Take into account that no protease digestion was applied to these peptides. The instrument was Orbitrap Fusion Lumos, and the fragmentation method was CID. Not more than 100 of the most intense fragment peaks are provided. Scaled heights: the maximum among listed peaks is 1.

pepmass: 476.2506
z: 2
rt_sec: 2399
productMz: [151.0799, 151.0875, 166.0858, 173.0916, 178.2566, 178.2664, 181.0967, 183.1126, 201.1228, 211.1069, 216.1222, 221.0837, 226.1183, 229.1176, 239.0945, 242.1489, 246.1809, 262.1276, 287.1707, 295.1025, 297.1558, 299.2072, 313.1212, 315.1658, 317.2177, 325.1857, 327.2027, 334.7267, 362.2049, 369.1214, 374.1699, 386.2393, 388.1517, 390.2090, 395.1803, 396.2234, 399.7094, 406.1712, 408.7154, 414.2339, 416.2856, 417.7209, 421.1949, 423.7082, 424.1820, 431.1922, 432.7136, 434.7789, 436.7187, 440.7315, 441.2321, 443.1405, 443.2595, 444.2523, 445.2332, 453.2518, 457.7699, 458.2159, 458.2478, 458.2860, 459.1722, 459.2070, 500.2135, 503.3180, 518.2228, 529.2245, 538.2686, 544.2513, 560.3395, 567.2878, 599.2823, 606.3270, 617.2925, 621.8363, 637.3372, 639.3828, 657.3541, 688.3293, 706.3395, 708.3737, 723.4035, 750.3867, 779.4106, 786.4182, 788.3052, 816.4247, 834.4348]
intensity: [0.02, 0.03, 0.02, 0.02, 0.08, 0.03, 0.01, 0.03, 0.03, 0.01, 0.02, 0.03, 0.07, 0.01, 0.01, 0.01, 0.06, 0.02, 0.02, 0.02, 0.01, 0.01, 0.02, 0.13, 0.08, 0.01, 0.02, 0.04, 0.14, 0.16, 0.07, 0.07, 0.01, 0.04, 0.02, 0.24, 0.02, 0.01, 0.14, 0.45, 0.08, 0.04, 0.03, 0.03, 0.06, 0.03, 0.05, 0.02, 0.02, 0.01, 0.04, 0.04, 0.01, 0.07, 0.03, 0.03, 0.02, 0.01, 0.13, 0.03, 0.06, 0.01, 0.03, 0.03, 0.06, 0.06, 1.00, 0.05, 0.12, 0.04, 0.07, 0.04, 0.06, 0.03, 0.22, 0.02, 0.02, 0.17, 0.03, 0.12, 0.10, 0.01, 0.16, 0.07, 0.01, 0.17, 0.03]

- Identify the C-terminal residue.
  Phenylalanine, i.e. F.

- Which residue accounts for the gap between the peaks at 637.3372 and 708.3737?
  The interval measures 71.0365 and matches alanine (A), residue mass 71.0371.

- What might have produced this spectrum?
  ATAAVPKM(+15.99)F (confidence 99%)

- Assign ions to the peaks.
  y1 166.0858, b2 173.0916, b3-H2O 226.1183, int. AAV 242.1489, a4 287.1707, b4-H2O 297.1558, y2 313.1212, b4 315.1658, a5 386.2393, y7++ 390.2090, b5-H2O 396.2234, b5 414.2339, y8++ 440.7315, p-CH4SO++ 444.2523, y4 538.2686, y5 637.3372, b7 639.3828, y6 708.3737, y7 779.4106, b8 786.4182
Apparently also in the isolation window: EVYGSVAKV, charge 2, m/z 476.26; its peaks: b2 229.1176, y2 246.1809, y3 317.2177, y4 416.2856, y5 503.3180, y6 560.3395, b7 706.3395, y7 723.4035, b8 834.4348